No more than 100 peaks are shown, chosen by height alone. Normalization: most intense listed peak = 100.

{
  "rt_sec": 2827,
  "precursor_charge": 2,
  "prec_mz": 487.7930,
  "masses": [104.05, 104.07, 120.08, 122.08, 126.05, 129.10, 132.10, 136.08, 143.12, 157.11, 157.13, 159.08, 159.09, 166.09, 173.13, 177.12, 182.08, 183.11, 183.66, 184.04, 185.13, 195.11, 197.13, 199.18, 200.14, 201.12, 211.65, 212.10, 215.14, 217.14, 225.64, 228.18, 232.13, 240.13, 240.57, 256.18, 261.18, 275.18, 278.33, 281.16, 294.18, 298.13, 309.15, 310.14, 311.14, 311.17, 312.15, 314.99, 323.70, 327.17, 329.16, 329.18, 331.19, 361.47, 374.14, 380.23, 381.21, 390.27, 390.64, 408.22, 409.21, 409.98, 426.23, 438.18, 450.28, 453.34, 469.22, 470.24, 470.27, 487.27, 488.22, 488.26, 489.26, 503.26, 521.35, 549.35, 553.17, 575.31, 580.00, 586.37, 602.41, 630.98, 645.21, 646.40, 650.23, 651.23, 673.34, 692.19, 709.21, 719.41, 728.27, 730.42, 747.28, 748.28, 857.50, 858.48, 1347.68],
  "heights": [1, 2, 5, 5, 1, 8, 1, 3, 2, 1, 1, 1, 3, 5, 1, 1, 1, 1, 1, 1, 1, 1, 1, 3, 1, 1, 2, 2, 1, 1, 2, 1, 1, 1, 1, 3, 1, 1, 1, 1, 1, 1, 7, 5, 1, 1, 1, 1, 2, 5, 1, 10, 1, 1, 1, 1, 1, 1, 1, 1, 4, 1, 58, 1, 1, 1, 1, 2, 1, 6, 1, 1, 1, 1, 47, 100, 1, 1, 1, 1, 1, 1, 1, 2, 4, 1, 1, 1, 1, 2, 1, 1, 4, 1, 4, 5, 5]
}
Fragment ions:
232.13	y2 +NV
329.18	y3 +P
426.23	y4 +P
719.41	y7 +PPV
256.18	b2 +RV
450.28	b4 +PP
225.64	b4++
549.35	b5 +V
275.18	b5++
646.40	b6 +P
323.70	b6++
857.50	b8 +PN
312.15	y3-NH3
408.22	y4-H2O
409.21	y4-NH3
228.18	a2
521.35	a5
195.11	int PP
197.13	int VP
212.10	int PN
294.18	int VPP
309.15	int PPN
Possible peptides:
- RVPPVPPNV (99%)
Modified residues: none; Precursor error: +0.6 ppm; Share of listed intensity explained: 67%; Bond coverage: 6 of 8

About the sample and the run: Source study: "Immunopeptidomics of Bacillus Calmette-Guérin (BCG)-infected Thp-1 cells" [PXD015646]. The study looks for mycobacterial peptides presented by HLA molecules on THP-1 macrophages infected with BCG, to find new tuberculosis vaccine antigens. HLA class I (W6/32) peptides were eluted from infected cells under several conditions (live or heat-killed BCG, with or without IFN-gamma plus anti-IL10, harvested at 1 or 7 days). Each sample was split into two HPLC fraction pools. Sample details: organism: Homo sapiens infected with Mycobacterium bovis BCG; strain: THP-1; material: macrophage-like cells (PMA-differentiated); treatment: infection with BCG-GFP; extract: HLA class I-bound peptides (W6/32 immunoprecipitation); fraction: pooled odd HPLC fractions. There was no protease digestion in this experiment. Which instrument? Orbitrap Fusion Lumos.